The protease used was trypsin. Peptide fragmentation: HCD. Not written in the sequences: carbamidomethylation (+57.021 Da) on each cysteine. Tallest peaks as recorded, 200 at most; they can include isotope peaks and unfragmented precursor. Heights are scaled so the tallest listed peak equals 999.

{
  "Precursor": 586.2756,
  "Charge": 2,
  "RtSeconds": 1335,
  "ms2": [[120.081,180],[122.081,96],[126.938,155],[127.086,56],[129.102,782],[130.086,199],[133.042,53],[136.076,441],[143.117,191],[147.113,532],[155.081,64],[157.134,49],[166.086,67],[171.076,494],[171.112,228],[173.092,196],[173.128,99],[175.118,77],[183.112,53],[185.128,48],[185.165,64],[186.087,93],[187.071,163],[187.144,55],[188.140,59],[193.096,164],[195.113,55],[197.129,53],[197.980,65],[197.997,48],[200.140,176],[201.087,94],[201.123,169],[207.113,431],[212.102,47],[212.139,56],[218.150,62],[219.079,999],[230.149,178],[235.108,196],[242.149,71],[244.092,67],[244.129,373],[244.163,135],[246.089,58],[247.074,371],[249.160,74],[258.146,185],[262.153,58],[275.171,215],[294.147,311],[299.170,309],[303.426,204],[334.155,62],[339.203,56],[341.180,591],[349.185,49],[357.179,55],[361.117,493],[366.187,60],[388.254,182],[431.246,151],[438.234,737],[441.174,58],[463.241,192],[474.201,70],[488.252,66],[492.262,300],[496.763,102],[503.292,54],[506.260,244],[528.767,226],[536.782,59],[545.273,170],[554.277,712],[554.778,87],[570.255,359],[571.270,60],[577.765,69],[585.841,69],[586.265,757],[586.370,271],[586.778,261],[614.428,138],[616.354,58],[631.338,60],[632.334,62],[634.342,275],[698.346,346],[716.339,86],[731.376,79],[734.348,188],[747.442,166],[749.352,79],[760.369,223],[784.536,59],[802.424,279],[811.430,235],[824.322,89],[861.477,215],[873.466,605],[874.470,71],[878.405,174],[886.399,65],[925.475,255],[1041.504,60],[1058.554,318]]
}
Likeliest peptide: DMNLKFEM[+15.9949]K
ID confidence: confident, 99%
Molecular formula: C50H82N12O16S2
Error: -4.0 ppm
Observed mass: 1170.537 Da
Residues whose order the peaks leave open: none
Peak labels:
147.113  y1
294.147  y2
570.255  y4
698.346  y5
811.430  y6
925.475  y7
463.241  y7++
528.767  y8++
247.074  b2
361.117  b3
474.201  b4
749.352  b6
878.405  b7
129.102  y1-H2O
130.086  y1-NH3
230.149  y2-CH4SO
506.260  y4-CH4SO
747.442  y6-CH4SO
861.477  y7-CH4SO
431.246  y7-CH4SO++
496.763  y8-CH4SO++
219.079  a2
554.277  p-CH4SO++
577.765  p-NH3++
503.292  int(NLKF)
120.081  imm(F)
554.778  p-CH4SO++ 13C
Apparently also in the isolation window: LGQLENEIQK/2 at m/z 586.32, with b2 171.112, y2 275.171, b3 299.170, y3 388.254, y5 631.338, y7 873.466